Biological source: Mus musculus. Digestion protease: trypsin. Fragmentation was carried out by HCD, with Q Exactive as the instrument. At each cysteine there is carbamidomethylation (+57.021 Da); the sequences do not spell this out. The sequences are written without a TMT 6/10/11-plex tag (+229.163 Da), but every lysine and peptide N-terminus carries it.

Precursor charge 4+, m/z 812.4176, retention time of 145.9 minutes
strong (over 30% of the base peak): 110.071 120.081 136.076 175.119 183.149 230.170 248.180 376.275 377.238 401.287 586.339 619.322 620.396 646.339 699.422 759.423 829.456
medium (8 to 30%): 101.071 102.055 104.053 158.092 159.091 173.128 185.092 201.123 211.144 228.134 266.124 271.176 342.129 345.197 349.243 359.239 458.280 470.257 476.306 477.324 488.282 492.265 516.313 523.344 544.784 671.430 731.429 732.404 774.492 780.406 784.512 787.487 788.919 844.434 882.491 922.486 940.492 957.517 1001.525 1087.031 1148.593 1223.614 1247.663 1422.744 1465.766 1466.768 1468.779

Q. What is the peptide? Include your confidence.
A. DFPGIYTTINAHQWSETVQPIMEALR [0.99]

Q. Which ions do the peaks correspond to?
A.
immonium Q 101.07
immonium E 102.06
immonium M 104.05
immonium H 110.07
immonium F 120.08
immonium Y 136.08
y1-NH3 158.09
immonium W 159.09
int(TV-CO) 173.13
y1 175.12
int(PI-CO) 183.15
int(TV) 201.12
int(PI) 211.14
int(IN) 228.13
tag ion 230.17
int(HQ) 266.12
y2-NH3 271.18
b1 345.20
y3 359.24
y8-H2O++ 470.26
y4 488.28
b2 492.27
y5 619.32
b4 646.34
a5 731.43
y6 732.40
b5 759.42
b12++ 780.41
y7 829.46
b13++ 844.43
b6 922.49
y8-NH3 940.49
y8 957.52
b17-H2O++ 1087.03
b11 1422.74

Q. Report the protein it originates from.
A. COP9 signalosome complex subunit 8 (Cops8, Q8VBV7), residues 85 to 110.

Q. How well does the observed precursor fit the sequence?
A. m/z calculated: 812.4168. Resulting error: +0.9 ppm.